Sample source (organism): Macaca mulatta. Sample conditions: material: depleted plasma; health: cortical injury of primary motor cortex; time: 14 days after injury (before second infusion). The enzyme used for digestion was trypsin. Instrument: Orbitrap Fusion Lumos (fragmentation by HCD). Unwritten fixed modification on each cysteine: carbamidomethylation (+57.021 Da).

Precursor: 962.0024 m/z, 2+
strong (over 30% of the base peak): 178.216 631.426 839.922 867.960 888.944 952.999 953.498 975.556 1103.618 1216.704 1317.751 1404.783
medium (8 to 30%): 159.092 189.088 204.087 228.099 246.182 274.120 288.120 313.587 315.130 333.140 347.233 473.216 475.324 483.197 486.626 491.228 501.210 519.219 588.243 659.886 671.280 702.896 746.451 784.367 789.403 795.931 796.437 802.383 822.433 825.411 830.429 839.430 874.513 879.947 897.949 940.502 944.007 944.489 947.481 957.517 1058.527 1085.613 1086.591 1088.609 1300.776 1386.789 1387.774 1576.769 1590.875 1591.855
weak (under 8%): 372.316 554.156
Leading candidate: STGSWSTLQTQDRKTVK (99%)
Formula: C81H135N25O29
Theoretical neutral mass: 1921.9858 Da
Error: +2.3 ppm
Cleavages seen: 14 of 16
Measured neutral mass: 1921.990 Da
Marked peaks:
immonium W: 159.092
b2: 189.088
b3-H2O: 228.099
y2: 246.182
SW internal: 274.120
b4-H2O: 315.130
b4: 333.140
y3: 347.233
y4: 475.324
a5: 491.228
b5-H2O: 501.210
b5: 519.219
b6-H2O: 588.243
y5: 631.426
y12++: 702.896
y6: 746.451
y13++: 795.931
y13++ 13C: 796.437
b8-H2O: 802.383
y15++: 867.960
y7: 874.513
b16-H2O++: 879.947
b16++: 888.944
precursor-H2O++: 952.999
precursor-NH3++: 953.498
y8: 975.556
y9-H2O: 1085.613
y9-NH3: 1086.591
y9: 1103.618
y10: 1216.704
y11: 1317.751
y12-H2O: 1386.789
y12-NH3: 1387.774
y12: 1404.783
b14: 1576.769
y13: 1590.875